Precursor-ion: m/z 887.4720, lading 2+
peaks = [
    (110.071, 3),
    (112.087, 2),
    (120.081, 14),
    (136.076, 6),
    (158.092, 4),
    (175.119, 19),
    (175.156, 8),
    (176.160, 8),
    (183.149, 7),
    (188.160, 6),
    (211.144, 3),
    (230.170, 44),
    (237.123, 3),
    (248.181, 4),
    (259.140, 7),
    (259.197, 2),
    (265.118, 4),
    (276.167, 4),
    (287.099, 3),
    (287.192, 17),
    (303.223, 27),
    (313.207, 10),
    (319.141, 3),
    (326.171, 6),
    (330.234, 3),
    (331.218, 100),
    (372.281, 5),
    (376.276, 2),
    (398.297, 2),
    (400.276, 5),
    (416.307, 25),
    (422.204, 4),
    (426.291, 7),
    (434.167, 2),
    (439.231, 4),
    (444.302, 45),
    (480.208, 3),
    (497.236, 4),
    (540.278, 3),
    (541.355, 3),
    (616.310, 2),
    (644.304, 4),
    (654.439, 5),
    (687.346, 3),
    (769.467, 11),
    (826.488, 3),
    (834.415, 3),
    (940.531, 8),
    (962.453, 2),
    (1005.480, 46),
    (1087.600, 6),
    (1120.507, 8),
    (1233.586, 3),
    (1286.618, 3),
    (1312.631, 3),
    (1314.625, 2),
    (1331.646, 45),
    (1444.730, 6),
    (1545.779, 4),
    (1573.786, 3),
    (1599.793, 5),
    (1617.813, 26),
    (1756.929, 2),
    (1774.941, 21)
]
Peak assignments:
y1 +R: 175.12
y2 +T: 276.17
y3 +Y: 439.23
y4 +T: 540.28
y5 +F: 687.35
y6 +F: 834.42
y8 +GN: 1005.48
y9 +D: 1120.51
y10 +I: 1233.59
b1 +(tmt)-T: 331.22
b2 +I: 444.30
b3 +P: 541.36
b4 +I: 654.44
b5 +D: 769.47
b6 +G: 826.49
b7 +N: 940.53
b8 +F: 1087.60
y1-NH3: 158.09
y2-NH3: 259.14
y3-NH3: 422.20
y11-H2O: 1312.63
b2-H2O: 426.29
a1: 303.22
a2: 416.31
internal IP-CO: 183.15
internal IP: 211.14
internal TY-CO: 237.12
internal TY: 265.12
internal DGN: 287.10
internal GNF: 319.14
internal PID: 326.17
internal DGNF: 434.17
internal PIDGN: 497.24
internal PIDGNF: 644.30
imm. R-NH3: 112.09
imm. F: 120.08
imm. Y: 136.08
intact tag: 230.17
Best match: (tmt)-TIPIDGNFFTYTR
Match confidence: 0.99
Formula: C80[13C]4H125N18[15N]O23
Explained intensity: 69%
Bonds covered: 12 of 12
Protein: Aldehyde dehydrogenase 1A1 (ALDH1A1, P00352)
Residues: 144-156
Organism: Homo sapiens
Order taken from the database: none

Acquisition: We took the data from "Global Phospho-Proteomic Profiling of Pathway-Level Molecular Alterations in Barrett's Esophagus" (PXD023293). Sample: Homo sapiens. Recorded for this sample: material: esophageal biopsy; multiplexed: Barrett's esophagus, paired adjacent normal and non-Barrett's control biopsies. Protease for the digest: trypsin. MS used: Q Exactive HF-X. Peaks come from MaxQuant's processed lists, in which most multiply charged fragments are given as 1+.